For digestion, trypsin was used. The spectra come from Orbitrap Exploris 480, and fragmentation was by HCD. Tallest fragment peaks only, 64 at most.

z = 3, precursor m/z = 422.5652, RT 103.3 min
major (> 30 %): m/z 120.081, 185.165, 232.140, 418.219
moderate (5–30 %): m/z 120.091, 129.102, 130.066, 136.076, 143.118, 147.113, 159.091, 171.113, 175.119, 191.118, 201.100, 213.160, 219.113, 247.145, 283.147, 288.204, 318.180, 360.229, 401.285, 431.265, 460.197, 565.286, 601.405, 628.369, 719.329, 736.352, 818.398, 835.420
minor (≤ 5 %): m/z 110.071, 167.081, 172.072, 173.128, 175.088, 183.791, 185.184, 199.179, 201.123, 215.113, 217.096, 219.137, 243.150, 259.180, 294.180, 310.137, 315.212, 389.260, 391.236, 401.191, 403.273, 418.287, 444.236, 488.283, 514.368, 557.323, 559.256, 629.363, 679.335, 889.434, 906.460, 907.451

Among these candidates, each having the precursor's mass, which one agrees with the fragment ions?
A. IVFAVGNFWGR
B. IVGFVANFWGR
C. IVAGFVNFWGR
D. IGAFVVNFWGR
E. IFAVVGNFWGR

A.

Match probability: 99%
Annotated peaks:
immonium F: 120.081
int AV-CO: 143.118
immonium W: 159.091
int AV: 171.113
int GN: 172.072
y1: 175.119
a2: 185.165
int FA-CO: 191.118
y3-NH3++: 201.100
b2: 213.160
y2-NH3: 215.113
int FA: 219.113
y2: 232.140
int VF: 247.145
y4++: 283.147
int VFA: 318.180
b3: 360.229
y3-NH3: 401.191
a4: 403.273
y3: 418.219
b4: 431.265
y4: 565.286
y5: 679.335
y6-NH3: 719.329
y6: 736.352
y7-NH3: 818.398
y7: 835.420
y8-NH3: 889.434
y8: 906.460